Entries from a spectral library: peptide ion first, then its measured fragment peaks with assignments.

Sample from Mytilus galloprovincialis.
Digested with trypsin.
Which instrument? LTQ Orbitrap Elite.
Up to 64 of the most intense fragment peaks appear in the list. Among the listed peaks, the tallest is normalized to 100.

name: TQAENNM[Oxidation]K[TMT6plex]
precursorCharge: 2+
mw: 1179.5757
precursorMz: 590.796
data:
- [101.070, 7, "immonium Q"]
- [102.055, 5, "immonium E"]
- [119.081, 76]
- [140.070, 5]
- [155.081, 11]
- [172.108, 5]
- [173.092, 6]
- [178.050, 4]
- [182.092, 5]
- [195.076, 37]
- [200.103, 5]
- [201.087, 9]
- [202.119, 13, "a2"]
- [212.103, 12, "b2-H2O"]
- [213.087, 4, "b2-NH3"]
- [220.108, 5]
- [226.082, 5]
- [230.113, 100, "b2"]
- [230.170, 49, "cleaved tag"]
- [244.093, 4]
- [253.242, 19]
- [253.254, 30]
- [255.248, 28]
- [255.261, 25]
- [256.129, 4]
- [257.255, 30]
- [257.267, 24]
- [259.262, 34]
- [259.275, 20]
- [260.204, 4]
- [266.114, 6]
- [273.212, 8]
- [284.124, 6, "b3-NH3"]
- [301.150, 22, "b3"]
- [301.244, 9]
- [313.243, 4]
- [329.145, 4, "internal-QAE"]
- [330.270, 6]
- [341.108, 4]
- [365.145, 5]
- [371.167, 4]
- [376.276, 50, "y1"]
- [386.260, 6]
- [459.312, 35, "y2-CH4SO"]
- [523.311, 9, "y2"]
- [539.303, 7]
- [556.328, 7]
- [563.208, 4]
- [573.355, 33, "y3-CH4SO"]
- [637.353, 5, "y3"]
- [670.370, 11]
- [687.398, 34, "y4-CH4SO"]
- [698.368, 8]
- [734.364, 4, "y4-NH3"]
- [751.398, 6, "y4"]
- [798.430, 9]
- [799.416, 8]
- [816.441, 25, "y5-CH4SO"]
- [827.410, 6]
- [863.569, 4]
- [870.454, 10]
- [880.428, 4]
- [887.477, 34, "y6-CH4SO"]
- [951.469, 4, "y6"]
Assignment confidence: 99%

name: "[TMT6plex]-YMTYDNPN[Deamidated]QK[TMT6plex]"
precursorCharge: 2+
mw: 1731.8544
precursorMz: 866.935
data:
- [133.043, 3]
- [136.076, 6, "immonium Y"]
- [173.149, 5]
- [175.119, 5]
- [175.156, 3]
- [186.153, 6]
- [188.160, 7]
- [213.087, 2]
- [229.166, 5]
- [230.170, 100, "cleaved tag"]
- [237.123, 3]
- [251.247, 59]
- [253.241, 51]
- [253.254, 65]
- [255.248, 63]
- [255.261, 45]
- [257.255, 60]
- [259.262, 46]
- [259.274, 49]
- [279.097, 2]
- [332.191, 2]
- [341.146, 3, "internal-PN[Deamidated]Q"]
- [351.311, 5]
- [365.238, 24, "a1"]
- [376.276, 14, "y1"]
- [392.229, 2]
- [393.233, 38, "b1"]
- [416.159, 2]
- [445.755, 2]
- [464.305, 2]
- [486.321, 2, "y2-H2O"]
- [487.307, 6, "y2-NH3"]
- [492.301, 6]
- [496.278, 6, "a2"]
- [503.328, 2]
- [504.334, 47, "y2"]
- [524.273, 18, "b2"]
- [548.192, 2]
- [561.294, 2]
- [573.354, 2]
- [581.293, 2]
- [597.326, 5, "a3"]
- [607.309, 3, "b3-H2O"]
- [619.360, 7, "y3"]
- [625.321, 18, "b3"]
- [647.261, 2]
- [660.387, 3]
- [716.413, 18, "y4"]
- [760.385, 3, "a4"]
- [788.378, 4, "b4"]
- [831.423, 3]
- [903.410, 28, "b5"]
- [989.451, 4]
- [1017.456, 5, "b6"]
- [1018.443, 3]
- [1114.503, 2, "b7"]
- [1145.457, 3]
- [1229.519, 4]
- [1242.526, 8]
- [1341.573, 3]
- [1485.664, 2]
- [1504.641, 2]
- [1575.665, 4]
- [1695.222, 2]
Assignment confidence: 99%

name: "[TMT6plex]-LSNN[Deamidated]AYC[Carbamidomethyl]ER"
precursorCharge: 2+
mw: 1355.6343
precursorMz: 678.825
data:
- [116.070, 5]
- [133.043, 16, "immonium C(cam)"]
- [136.076, 41, "immonium Y"]
- [158.092, 9, "y1-NH3"]
- [173.149, 5]
- [175.119, 38, "y1"]
- [181.097, 6]
- [186.153, 9]
- [188.160, 11]
- [207.113, 4]
- [226.119, 3]
- [229.166, 3]
- [230.170, 77, "cleaved tag"]
- [253.241, 52]
- [253.254, 50]
- [255.248, 57]
- [255.261, 54]
- [257.255, 61]
- [259.262, 61]
- [259.274, 49]
- [261.268, 52]
- [262.086, 10]
- [263.139, 4]
- [269.124, 4]
- [273.123, 4]
- [287.135, 5, "y2-NH3"]
- [290.080, 10]
- [304.161, 8, "y2"]
- [315.259, 19, "a1"]
- [324.101, 4]
- [343.253, 16, "b1"]
- [351.312, 5]
- [376.275, 5]
- [395.137, 6, "internal-AYC[Carbamidomethyl]"]
- [429.155, 5]
- [430.286, 10, "b2"]
- [447.166, 14, "y3-NH3"]
- [544.330, 10, "b3"]
- [550.275, 3]
- [562.341, 7]
- [587.371, 5]
- [610.225, 6, "y4-NH3"]
- [627.256, 10, "y4"]
- [659.356, 43, "b4"]
- [698.292, 100, "y5"]
- [702.398, 4, "a5"]
- [724.272, 13]
- [730.391, 21, "b5"]
- [746.362, 3]
- [767.314, 14]
- [796.287, 5, "y6-NH3"]
- [813.319, 16, "y6"]
- [865.456, 4, "a6"]
- [893.453, 3, "b6"]
- [910.332, 5, "y7-NH3"]
- [1014.394, 6, "y8"]
- [1068.563, 4]
- [1115.866, 4]
- [1127.477, 6]
- [1198.500, 4]
- [1199.504, 21]
- [1201.512, 6]
- [1202.510, 10]
- [1231.270, 3]
Assignment confidence: 99%

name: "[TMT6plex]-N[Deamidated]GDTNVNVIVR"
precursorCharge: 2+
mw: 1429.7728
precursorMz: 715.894
data:
- [120.081, 7]
- [158.092, 12, "y1-NH3"]
- [175.119, 57, "y1"]
- [185.165, 10]
- [186.123, 11]
- [186.153, 10]
- [188.160, 6]
- [202.083, 5]
- [214.118, 25]
- [216.098, 7]
- [230.170, 68, "cleaved tag"]
- [248.181, 43]
- [251.247, 84]
- [253.241, 80]
- [253.254, 70]
- [255.248, 92]
- [255.261, 66]
- [257.161, 8, "y2-NH3"]
- [257.255, 52]
- [257.267, 45]
- [259.262, 52]
- [261.268, 44]
- [273.212, 37]
- [274.189, 8, "y2"]
- [283.187, 7]
- [327.204, 6, "internal-NVI"]
- [345.197, 73, "b1"]
- [376.274, 12]
- [387.272, 8, "y3"]
- [429.208, 5, "internal-TNVN"]
- [486.339, 6, "y4"]
- [517.245, 28, "b3"]
- [583.355, 9, "y5-NH3"]
- [584.229, 6]
- [600.281, 7, "b4-H2O"]
- [600.383, 8, "y5"]
- [601.256, 6]
- [618.292, 12, "b4"]
- [699.450, 8, "y6"]
- [704.344, 8, "a5"]
- [732.336, 81, "b5"]
- [796.460, 6, "y7-NH3"]
- [803.407, 14, "a6"]
- [813.491, 5, "y7"]
- [831.404, 34, "b6"]
- [870.511, 5]
- [914.541, 53, "y8"]
- [917.449, 11, "a7"]
- [945.446, 60, "b7"]
- [985.724, 5]
- [1016.516, 9, "a8"]
- [1044.514, 15, "b8"]
- [1069.084, 5]
- [1086.591, 100, "y10"]
- [1102.827, 5]
- [1112.563, 12]
- [1155.602, 9]
- [1184.591, 7]
- [1201.615, 21]
- [1258.629, 8]
- [1272.645, 20]
- [1275.660, 56]
- [1290.260, 6]
- [1413.248, 5]
Assignment confidence: 99%

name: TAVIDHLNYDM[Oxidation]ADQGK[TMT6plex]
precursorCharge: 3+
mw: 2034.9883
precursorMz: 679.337
data:
- [101.070, 9, "immonium Q"]
- [104.053, 12, "immonium M"]
- [110.071, 38, "immonium H"]
- [136.076, 27, "immonium Y"]
- [145.097, 60, "a2"]
- [173.092, 58, "b2"]
- [175.119, 13]
- [182.045, 8]
- [183.150, 9]
- [188.160, 8]
- [211.144, 8]
- [223.156, 11]
- [225.099, 8]
- [228.171, 100]
- [230.170, 58, "cleaved tag"]
- [251.247, 49]
- [253.093, 24]
- [253.254, 51]
- [255.248, 65]
- [255.260, 54]
- [256.165, 44]
- [257.255, 39]
- [257.267, 43]
- [259.262, 58]
- [259.274, 36]
- [261.090, 10]
- [272.161, 21, "b3"]
- [330.270, 12]
- [366.177, 35, "internal-IDH"]
- [376.276, 36, "y1"]
- [424.156, 11]
- [433.297, 85, "y2"]
- [465.246, 11, "internal-VIDH"]
- [523.345, 10]
- [544.329, 31, "y3-NH3"]
- [561.355, 33, "y3"]
- [609.337, 17, "a6"]
- [630.336, 8]
- [637.331, 18, "b6"]
- [676.384, 30, "y4"]
- [692.371, 9]
- [747.420, 12, "y5"]
- [871.397, 11]
- [872.387, 11]
- [914.783, 8]
- [970.468, 10]
- [1039.548, 8]
- [1080.871, 10]
- [1142.537, 8]
- [1147.180, 8]
- [1260.771, 9]
- [1308.599, 8]
- [1380.980, 8]
- [1413.884, 9]
- [1467.353, 8]
- [1475.032, 8]
- [1478.862, 8]
- [1509.210, 9]
- [1588.377, 9]
- [1620.500, 10]
- [1678.672, 9]
- [1809.704, 11]
- [1874.310, 10]
- [1877.953, 10]
Assignment confidence: 99%